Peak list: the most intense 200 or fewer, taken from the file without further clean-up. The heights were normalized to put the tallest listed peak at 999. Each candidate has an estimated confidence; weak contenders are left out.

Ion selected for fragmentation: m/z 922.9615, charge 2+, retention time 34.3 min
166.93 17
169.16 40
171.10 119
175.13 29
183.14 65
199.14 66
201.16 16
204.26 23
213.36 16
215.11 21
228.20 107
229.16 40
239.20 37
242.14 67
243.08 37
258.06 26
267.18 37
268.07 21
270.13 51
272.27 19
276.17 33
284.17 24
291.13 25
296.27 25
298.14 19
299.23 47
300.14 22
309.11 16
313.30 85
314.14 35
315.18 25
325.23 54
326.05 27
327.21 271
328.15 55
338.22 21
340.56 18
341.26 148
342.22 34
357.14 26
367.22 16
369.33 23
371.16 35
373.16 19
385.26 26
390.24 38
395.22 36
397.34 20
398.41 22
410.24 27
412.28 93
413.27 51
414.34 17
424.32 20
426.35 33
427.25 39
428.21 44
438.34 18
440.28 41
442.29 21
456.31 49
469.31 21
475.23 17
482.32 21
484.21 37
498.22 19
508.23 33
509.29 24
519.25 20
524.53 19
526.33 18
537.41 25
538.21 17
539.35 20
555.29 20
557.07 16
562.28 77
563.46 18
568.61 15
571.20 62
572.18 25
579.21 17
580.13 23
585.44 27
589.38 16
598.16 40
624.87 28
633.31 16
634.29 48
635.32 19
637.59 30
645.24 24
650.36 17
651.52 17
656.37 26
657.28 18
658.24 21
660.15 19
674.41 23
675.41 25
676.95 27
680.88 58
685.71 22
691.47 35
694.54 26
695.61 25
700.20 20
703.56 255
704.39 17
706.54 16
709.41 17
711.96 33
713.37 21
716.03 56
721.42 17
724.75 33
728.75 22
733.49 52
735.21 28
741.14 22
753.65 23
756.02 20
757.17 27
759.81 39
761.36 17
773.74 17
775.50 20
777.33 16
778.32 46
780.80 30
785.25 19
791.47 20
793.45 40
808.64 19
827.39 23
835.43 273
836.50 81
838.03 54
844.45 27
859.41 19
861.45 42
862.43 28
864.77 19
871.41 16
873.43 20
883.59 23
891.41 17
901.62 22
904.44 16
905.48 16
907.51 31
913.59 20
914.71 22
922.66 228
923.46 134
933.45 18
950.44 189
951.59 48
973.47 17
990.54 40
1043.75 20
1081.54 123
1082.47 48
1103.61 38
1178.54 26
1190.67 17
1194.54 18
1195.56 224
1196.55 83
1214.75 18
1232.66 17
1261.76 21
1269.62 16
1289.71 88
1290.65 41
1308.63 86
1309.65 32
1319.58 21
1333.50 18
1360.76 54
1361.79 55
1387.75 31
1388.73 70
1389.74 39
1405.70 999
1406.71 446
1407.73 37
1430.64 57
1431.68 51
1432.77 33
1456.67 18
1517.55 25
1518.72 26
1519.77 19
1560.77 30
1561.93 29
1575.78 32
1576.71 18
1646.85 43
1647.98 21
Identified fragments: 175.13 is y1 +R | 276.17 is y2 +T | 562.28 is y5 +SAQ | 691.47 is y6 +E | 778.32 is y7 +S | 835.43 is y8 +G | 950.44 is y9 +D | 1081.54 is y10 +M | 1195.56 is y11 +N | 1308.63 is y12 +L | 1405.70 is y13 +P | 703.56 is y13++ | 1518.72 is y14 +L | 1575.78 is y15 +G | 1646.85 is y16 +A | 199.14 is b2 +VV | 270.13 is b3 +A | 327.21 is b4 +G | 440.28 is b5 +L | 537.41 is b6 +P | 1178.54 is y11-NH3 | 1387.75 is y13-H2O | 171.10 is a2 | 242.14 is a3 | 299.23 is a4 | 412.28 is a5 | 563.46 is y5 isotope | 836.50 is y8 isotope | 951.59 is y9 isotope | 1082.47 is y10 isotope | 1196.55 is y11 isotope | 1309.65 is y12 isotope | 1406.71 is y13 isotope | 1519.77 is y14 isotope | 1576.71 is y15 isotope | 1647.98 is y16 isotope
Putative peptide: VVAGLPLNMDGSESAQTR, secure
PTMs: none; Chemical formula: C76H129N23O28S; Explained intensity: 45%; Backbone bonds with an ion: 14 of 17; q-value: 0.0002; Measured neutral mass: 1843.908 Da; Stretches of unproven order: S14-Q16

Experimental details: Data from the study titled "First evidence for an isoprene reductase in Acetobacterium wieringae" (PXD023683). Pooled cell aggregates bead-beaten, 30 kDa filter washed, FASP with DTT/iodoacetamide and trypsin; nanoLC C18 30 min gradient, Orbitrap Fusion Lumos positive ESI data-dependent acquisition, label-free. Conditions of this sample: organism: enrichment culture (Acetobacterium wieringae and Comamonas sp.); material: cells; medium: H2/bicarbonate minimal medium; treatment: isoprene; time: 10 days. The peptides come from proteins digested with trypsin. The spectra come from Orbitrap Fusion Lumos, and fragmentation was by HCD. MS2 resolution: low (0.5 m/z tolerance).